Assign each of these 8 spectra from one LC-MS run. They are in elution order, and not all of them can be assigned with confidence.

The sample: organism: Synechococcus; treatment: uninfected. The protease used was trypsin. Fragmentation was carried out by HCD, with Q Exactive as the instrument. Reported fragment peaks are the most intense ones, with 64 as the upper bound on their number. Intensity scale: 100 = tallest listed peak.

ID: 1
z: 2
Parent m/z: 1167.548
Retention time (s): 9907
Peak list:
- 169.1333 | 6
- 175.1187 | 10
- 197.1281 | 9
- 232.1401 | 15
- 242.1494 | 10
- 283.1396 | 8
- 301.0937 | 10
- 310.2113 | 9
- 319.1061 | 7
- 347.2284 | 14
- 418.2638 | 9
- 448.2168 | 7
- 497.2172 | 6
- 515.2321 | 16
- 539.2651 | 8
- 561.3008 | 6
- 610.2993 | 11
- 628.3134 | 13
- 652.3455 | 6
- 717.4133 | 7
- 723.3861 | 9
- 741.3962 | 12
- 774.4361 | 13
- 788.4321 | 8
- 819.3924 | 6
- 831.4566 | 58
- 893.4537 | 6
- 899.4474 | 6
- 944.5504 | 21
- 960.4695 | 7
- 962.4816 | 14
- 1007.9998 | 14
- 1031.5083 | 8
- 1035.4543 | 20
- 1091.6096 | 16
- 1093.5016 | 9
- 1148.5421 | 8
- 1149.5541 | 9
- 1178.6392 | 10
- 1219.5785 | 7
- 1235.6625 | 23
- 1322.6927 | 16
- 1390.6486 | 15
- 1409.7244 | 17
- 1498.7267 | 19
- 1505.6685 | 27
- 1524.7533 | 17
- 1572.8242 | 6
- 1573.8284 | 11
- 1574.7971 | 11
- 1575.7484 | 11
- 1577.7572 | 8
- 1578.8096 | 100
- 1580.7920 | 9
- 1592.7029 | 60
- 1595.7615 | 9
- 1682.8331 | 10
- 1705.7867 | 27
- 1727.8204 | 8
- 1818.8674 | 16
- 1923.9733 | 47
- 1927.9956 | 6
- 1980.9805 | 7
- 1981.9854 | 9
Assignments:
m/z 175.1187: y1
m/z 232.1401: y2
m/z 448.2168: y4
m/z 561.3008: y5
m/z 819.3924: y7
m/z 1035.4543: y9
m/z 1148.5421: y10
m/z 1219.5785: y11
m/z 610.2993: y11^2
m/z 1390.6486: y13
m/z 1505.6685: y14
m/z 1592.7029: y15
m/z 1705.7867: y16
m/z 1818.8674: y17
m/z 1007.9998: y19^2
m/z 319.1061: b3
m/z 515.2321: b5
m/z 628.3134: b6
m/z 741.3962: b7
m/z 301.0937: b3-18
m/z 497.2172: b5-18
m/z 723.3861: b7-18
m/z 310.2113: int(PVL)
m/z 1149.5541: y10 isotope
Proposed sequence: ASC[+57.0215]PVLLSN[+0.9840]GNAISEEELTDGR picked at isotope +1, highly likely, 90%
Molecular formula: C95H157N27O39S

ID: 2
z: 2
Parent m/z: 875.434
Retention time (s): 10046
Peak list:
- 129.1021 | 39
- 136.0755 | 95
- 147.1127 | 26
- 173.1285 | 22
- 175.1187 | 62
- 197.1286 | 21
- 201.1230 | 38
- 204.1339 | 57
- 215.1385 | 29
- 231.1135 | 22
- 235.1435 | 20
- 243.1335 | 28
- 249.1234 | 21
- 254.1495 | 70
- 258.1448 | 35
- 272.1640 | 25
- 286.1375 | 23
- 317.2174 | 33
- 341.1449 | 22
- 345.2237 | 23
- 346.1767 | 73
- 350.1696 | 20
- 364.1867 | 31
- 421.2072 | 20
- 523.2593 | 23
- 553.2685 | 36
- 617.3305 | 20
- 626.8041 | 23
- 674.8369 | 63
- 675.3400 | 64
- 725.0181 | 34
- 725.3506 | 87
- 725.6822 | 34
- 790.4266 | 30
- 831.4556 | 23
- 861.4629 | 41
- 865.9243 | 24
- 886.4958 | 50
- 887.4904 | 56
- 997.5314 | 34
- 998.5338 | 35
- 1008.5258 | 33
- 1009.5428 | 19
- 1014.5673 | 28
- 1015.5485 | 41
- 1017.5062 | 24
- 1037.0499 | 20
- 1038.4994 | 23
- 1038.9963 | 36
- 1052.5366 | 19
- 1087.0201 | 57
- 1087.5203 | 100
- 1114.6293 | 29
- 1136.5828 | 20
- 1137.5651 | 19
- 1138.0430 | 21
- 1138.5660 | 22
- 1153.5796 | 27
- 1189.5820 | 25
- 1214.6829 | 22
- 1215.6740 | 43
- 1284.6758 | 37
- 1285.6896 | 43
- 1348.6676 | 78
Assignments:
m/z 175.1187: y1
m/z 345.2237: y3
m/z 790.4266: y7
m/z 861.4629: y8
m/z 1008.5258: y9
m/z 1136.5828: y10
m/z 1348.6676: y12
m/z 674.8369: y12^2
m/z 272.1640: b3
m/z 1284.6758: y12-64
m/z 254.1495: b3-18
m/z 865.9243: precursor-18^2
m/z 341.1449: int(PDQ)
m/z 675.3400: y12^2 isotope
m/z 1285.6896: y12-64 isotope
Proposed sequence: ASLEPDQFAAM[+15.9949]VQGIR picked at isotope +1, almost certain, 99%
Molecular formula: C75H121N21O25S

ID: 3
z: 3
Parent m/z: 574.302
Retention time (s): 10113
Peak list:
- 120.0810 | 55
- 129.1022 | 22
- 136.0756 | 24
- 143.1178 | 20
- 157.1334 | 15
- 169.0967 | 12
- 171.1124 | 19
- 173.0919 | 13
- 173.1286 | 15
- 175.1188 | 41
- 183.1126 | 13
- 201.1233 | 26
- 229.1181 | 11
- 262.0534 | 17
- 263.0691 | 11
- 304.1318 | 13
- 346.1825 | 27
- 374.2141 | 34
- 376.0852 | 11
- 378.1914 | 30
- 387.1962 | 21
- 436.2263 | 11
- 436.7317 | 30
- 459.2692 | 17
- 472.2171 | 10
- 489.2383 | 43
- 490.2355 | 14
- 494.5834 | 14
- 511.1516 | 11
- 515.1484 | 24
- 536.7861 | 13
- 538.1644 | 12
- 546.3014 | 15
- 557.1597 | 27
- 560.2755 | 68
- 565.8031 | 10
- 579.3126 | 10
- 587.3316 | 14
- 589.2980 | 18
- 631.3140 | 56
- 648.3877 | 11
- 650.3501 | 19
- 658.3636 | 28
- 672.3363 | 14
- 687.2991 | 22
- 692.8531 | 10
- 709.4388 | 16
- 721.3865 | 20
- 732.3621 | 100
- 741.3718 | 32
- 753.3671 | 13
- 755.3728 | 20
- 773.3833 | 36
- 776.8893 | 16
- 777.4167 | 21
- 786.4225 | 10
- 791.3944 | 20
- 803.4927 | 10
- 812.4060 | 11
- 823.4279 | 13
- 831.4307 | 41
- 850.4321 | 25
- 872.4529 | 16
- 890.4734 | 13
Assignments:
m/z 175.1188: y1
m/z 374.2141: y4
m/z 489.2383: y5
m/z 560.2755: y6
m/z 631.3140: y7
m/z 732.3621: y8
m/z 831.4307: y9
m/z 490.2355: b4
m/z 589.2980: b5
m/z 791.3944: b7
m/z 472.2171: b4-18
m/z 672.3363: b6-18
m/z 773.3833: b7-18
m/z 387.1962: b7-18^2
m/z 872.4529: b8-18
m/z 436.7317: b8-18^2
m/z 536.7861: b10-18^2
m/z 173.0919: int(TA)
m/z 173.1286: int(VT-28)
m/z 183.1126: int(VT-18)
m/z 201.1233: int(VT)
Proposed sequence: M[+15.9949]KS[+27.9949]VVTTVVTAADAAGR, about even, 40%; else M[+15.9949]K[+27.9949]SVVTTVVTAADAAGR, less likely, 30%; else [+27.9949]-M[+15.9949]KSVVTTVVTAADAAGR, less likely, 15%

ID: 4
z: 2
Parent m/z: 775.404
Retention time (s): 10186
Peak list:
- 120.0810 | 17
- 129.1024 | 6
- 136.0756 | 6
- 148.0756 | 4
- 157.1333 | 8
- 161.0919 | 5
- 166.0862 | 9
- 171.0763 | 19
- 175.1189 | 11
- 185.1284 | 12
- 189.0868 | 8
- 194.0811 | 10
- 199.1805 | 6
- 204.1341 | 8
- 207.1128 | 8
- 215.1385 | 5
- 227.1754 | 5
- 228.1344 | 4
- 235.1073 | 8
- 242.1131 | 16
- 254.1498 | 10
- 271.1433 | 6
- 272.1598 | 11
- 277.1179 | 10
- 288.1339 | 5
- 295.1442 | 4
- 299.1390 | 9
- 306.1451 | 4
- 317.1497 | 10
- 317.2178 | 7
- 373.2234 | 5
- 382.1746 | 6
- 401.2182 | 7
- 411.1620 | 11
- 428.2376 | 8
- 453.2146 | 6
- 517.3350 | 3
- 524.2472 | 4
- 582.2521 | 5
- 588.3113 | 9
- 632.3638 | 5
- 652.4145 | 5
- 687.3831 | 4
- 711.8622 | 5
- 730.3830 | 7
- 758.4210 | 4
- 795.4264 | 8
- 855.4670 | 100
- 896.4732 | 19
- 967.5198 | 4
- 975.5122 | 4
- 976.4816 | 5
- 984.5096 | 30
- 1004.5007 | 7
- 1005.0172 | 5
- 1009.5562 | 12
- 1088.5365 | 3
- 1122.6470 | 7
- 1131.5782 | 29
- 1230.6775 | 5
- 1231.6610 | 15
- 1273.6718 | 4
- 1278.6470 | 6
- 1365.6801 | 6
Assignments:
m/z 175.1189: y1
m/z 588.3113: y5
m/z 687.3831: y6
m/z 758.4210: y7
m/z 855.4670: y8
m/z 428.2376: y8^2
m/z 984.5096: y9
m/z 1131.5782: y10
m/z 1278.6470: y11
m/z 1365.6801: y12
m/z 185.1284: b2
m/z 272.1598: b3
m/z 254.1498: b3-18
m/z 401.2182: b4-18
m/z 157.1333: a2
m/z 207.1128: int(SF-28)
m/z 235.1073: int(SF)
m/z 277.1179: int(FE)
m/z 288.1339: int(ASF-18)
m/z 295.1442: int(FF)
m/z 306.1451: int(ASF)
m/z 382.1746: int(SFF)
m/z 453.2146: int(ASFF)
m/z 120.0810: F immonium
Proposed sequence: IASFFEPAVNVAER, almost certain, 99%
Molecular formula: C71H108N18O21

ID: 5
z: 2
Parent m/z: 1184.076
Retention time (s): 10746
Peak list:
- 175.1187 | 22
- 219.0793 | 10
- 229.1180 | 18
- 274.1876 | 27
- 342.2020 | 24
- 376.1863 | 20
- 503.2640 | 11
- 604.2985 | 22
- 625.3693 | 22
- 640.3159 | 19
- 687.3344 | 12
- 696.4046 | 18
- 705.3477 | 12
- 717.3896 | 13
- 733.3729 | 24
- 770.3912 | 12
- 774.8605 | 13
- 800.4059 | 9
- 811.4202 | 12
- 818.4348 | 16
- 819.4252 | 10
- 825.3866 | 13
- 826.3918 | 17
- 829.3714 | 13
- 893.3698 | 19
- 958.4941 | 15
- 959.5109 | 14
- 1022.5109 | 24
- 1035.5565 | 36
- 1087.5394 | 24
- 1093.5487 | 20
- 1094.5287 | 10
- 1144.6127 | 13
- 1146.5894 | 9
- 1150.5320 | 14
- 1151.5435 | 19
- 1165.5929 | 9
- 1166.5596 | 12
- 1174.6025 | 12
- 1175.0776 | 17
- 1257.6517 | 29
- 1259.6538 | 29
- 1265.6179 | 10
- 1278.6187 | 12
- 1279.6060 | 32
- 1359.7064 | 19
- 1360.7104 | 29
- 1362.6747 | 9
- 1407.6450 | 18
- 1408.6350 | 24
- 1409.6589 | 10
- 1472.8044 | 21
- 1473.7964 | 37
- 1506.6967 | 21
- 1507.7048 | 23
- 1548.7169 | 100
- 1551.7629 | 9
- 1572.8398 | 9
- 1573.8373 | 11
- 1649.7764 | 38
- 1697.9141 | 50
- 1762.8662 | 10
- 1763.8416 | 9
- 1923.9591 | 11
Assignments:
m/z 175.1187: y1
m/z 274.1876: y2
m/z 503.2640: y4
m/z 640.3159: y5
m/z 826.3918: y6
m/z 1022.5109: y8
m/z 1093.5487: y9
m/z 1279.6060: y11
m/z 1548.7169: y14
m/z 774.8605: y14^2
m/z 1649.7764: y15
m/z 825.3866: y15^2
m/z 1762.8662: y16
m/z 376.1863: b3
m/z 604.2985: b5
m/z 717.3896: b6
m/z 818.4348: b7
m/z 1087.5394: b10
m/z 800.4059: b7-18
m/z 1175.0776: precursor-17^2
m/z 342.2020: int(VEI)
Proposed sequence: LFDVEITPGDGEAPVWHNDVR picked at isotope +1, almost certain, 99%
Molecular formula: C106H156N28O34

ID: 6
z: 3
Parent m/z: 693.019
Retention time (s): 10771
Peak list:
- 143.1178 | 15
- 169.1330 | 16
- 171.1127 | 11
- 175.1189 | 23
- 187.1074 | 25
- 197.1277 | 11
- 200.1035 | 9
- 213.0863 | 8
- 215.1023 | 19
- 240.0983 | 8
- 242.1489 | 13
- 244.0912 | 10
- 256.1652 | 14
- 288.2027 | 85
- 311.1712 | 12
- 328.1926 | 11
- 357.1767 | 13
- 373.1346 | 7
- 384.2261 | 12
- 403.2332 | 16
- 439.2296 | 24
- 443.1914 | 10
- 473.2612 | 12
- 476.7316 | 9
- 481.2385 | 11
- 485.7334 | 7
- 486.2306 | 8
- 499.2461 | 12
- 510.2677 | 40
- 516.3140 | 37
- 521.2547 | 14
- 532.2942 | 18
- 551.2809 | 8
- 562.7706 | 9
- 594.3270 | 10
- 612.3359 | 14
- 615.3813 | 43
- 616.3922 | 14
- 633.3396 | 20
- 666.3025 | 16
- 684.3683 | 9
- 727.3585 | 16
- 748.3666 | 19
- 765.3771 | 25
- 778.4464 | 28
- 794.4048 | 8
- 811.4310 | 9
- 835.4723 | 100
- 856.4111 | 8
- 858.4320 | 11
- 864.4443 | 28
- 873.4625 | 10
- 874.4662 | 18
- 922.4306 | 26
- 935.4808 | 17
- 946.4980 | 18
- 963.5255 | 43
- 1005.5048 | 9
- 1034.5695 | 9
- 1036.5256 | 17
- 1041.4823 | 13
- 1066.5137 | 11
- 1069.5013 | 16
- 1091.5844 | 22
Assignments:
m/z 175.1189: y1
m/z 288.2027: y2
m/z 403.2332: y3
m/z 516.3140: y4
m/z 615.3813: y5
m/z 778.4464: y6
m/z 835.4723: y7
m/z 963.5255: y8
m/z 1034.5695: y9
m/z 1091.5844: y10
m/z 256.1652: b3
m/z 384.2261: b4
m/z 499.2461: b5
m/z 612.3359: b6
m/z 727.3585: b7
m/z 856.4111: b8
m/z 1041.4823: b10
m/z 946.4980: y8-17
m/z 473.2612: y8-18^2
m/z 481.2385: b5-18
m/z 594.3270: b6-18
m/z 200.1035: int(AQ)
m/z 242.1489: int(IQ)
m/z 244.0912: int(QD)
m/z 357.1767: int(IQD)
m/z 373.1346: int(DEQ)
Proposed sequence: AAIQDLDEQGAQGYVLDLR picked at isotope +2, almost certain, 99%
Molecular formula: C89H143N25O32

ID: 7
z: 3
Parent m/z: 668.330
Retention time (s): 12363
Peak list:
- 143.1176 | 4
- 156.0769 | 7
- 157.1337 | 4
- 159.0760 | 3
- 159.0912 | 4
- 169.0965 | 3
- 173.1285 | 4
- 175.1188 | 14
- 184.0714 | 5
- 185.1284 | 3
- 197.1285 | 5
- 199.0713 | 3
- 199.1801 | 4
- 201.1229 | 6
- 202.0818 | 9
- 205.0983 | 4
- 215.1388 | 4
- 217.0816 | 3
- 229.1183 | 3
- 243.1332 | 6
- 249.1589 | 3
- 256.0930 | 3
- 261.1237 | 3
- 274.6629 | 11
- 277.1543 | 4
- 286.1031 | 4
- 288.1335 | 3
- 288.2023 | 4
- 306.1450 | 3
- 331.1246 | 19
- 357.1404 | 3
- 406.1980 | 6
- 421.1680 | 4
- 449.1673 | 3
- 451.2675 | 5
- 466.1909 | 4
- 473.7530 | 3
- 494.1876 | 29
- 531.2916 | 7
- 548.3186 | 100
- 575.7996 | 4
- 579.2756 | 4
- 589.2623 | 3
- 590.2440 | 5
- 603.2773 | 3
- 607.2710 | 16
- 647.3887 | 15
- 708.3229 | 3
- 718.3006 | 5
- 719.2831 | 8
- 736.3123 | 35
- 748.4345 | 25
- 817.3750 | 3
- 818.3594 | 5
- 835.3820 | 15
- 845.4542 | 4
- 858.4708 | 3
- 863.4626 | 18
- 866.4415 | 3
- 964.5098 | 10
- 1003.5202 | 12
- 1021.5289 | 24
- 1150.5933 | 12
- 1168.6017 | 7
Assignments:
m/z 175.1188: y1
m/z 288.2023: y2
m/z 451.2675: y3
m/z 548.3186: y4
m/z 274.6629: y4^2
m/z 647.3887: y5
m/z 748.4345: y6
m/z 863.4626: y7
m/z 964.5098: y8
m/z 1021.5289: y9
m/z 1168.6017: y10
m/z 202.0818: b2
m/z 331.1246: b3
m/z 494.1876: b4
m/z 607.2710: b5
m/z 736.3123: b6
m/z 835.3820: b7
m/z 531.2916: y4-17
m/z 845.4542: y7-18
m/z 473.7530: y8-18^2
m/z 1003.5202: y9-18
m/z 1150.5933: y10-18
m/z 575.7996: y10-18^2
m/z 184.0714: b2-18
m/z 589.2623: b5-18
m/z 718.3006: b6-18
m/z 817.3750: b7-18
m/z 466.1909: a4
m/z 579.2756: a5
m/z 708.3229: a6
m/z 159.0760: int(GT)
m/z 173.1285: int(TV-28)
m/z 197.1285: int(VP)
m/z 199.0713: int(TD-18)
m/z 201.1229: int(TV)
m/z 205.0983: int(FG)
m/z 215.1388: int(LE-28)
m/z 217.0816: int(TD)
m/z 229.1183: int(EV)
m/z 243.1332: int(LE)
m/z 249.1589: int(YL-28)
m/z 261.1237: int(PY)
m/z 277.1543: int(YL)
m/z 288.1335: int(FGT-18)
m/z 306.1450: int(FGT)
m/z 406.1980: int(EYL)
m/z 421.1680: int(FGTD)
Proposed sequence: [+57.0215]-SGEYLEVFGTDTVPYLR, more likely than not, 70%; else anything else, less likely, 30%

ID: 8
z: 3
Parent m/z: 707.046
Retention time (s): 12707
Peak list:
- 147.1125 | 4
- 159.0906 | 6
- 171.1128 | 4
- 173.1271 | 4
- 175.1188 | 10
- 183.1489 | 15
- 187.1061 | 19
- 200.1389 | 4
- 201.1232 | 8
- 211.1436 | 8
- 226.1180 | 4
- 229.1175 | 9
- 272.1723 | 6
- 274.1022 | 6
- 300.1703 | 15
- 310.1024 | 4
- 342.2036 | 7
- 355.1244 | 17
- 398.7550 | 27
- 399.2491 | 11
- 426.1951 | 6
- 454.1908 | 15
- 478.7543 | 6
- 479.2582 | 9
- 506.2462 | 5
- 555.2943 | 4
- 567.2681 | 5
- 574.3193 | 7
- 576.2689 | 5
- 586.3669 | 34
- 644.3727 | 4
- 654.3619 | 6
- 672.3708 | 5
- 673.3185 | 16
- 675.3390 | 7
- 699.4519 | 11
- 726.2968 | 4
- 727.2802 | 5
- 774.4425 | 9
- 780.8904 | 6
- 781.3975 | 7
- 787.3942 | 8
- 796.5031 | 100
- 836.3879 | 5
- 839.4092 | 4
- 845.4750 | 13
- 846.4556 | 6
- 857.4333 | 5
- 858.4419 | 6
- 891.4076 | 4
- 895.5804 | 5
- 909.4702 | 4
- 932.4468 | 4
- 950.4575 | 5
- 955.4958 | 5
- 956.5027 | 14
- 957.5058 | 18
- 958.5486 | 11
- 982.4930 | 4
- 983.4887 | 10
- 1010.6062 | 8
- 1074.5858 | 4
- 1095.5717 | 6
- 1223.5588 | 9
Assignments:
m/z 175.1188: y1
m/z 586.3669: y6
m/z 699.4519: y7
m/z 796.5031: y8
m/z 398.7550: y8^2
m/z 1010.6062: y10
m/z 300.1703: b2
m/z 672.3708: b6
m/z 787.3942: b7
m/z 950.4575: b8
m/z 1223.5588: b11
m/z 555.2943: b5-18
m/z 654.3619: b6-18
m/z 932.4468: b8-18
m/z 272.1723: a2
m/z 644.3727: a6
m/z 171.1128: int(IG)
m/z 183.1489: int(PI-28)
m/z 187.1061: int(VS)
m/z 211.1436: int(PI)
m/z 274.1022: int(SAD)
m/z 159.0906: W immonium
Proposed sequence: LWVSSVDYSADVPIGAGILR picked at isotope +1, almost certain, 99%
Molecular formula: C97H152N24O29